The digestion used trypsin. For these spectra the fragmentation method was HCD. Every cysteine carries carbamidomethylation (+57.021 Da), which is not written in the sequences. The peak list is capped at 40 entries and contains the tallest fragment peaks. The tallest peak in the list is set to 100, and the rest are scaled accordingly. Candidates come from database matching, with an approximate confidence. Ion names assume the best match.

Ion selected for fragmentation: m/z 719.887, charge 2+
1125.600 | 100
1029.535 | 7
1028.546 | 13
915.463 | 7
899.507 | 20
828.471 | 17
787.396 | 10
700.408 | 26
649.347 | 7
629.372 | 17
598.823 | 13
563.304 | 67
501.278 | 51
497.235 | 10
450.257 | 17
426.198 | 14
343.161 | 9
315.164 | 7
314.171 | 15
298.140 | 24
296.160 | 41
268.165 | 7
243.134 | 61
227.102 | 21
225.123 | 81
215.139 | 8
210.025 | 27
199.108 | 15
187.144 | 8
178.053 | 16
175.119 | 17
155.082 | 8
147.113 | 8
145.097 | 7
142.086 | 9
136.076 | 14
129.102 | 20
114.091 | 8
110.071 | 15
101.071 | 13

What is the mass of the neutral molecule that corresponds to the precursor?
Applying (m/z − 1.00728) × 2 yields 1437.759 Da.

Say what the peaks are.
y1 +R at 175.119; y5 at 501.278; y6 +K at 629.372; y7 +A at 700.408; y8 +Q at 828.471; y9 +A at 899.507; y9 2+ at 450.257; y10 +E at 1028.546; y11 +P at 1125.600; y11 2+ at 563.304; y12 2+ +A at 598.823; y13 2+ +T at 649.347; b1 +(+42.01)-V at 142.086; b2 +T at 243.134; b3 +A at 314.171; b2-H2O at 225.123; b3-H2O at 296.160; a1 at 114.091; a2 at 215.139; internal PE-CO at 199.108; internal PE at 227.102; internal APE at 298.140; internal PEAQ at 426.198; internal PEAQA at 497.235; immonium Q at 101.071

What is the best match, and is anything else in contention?
- (+42.01)-VTAPEAQAKPSAAR [99%]

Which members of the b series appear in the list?
b1, b2 and b3.

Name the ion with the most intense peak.
It is y11 at m/z 1125.600: the last 11 residues (PEAQAKPSAAR), charge 1+.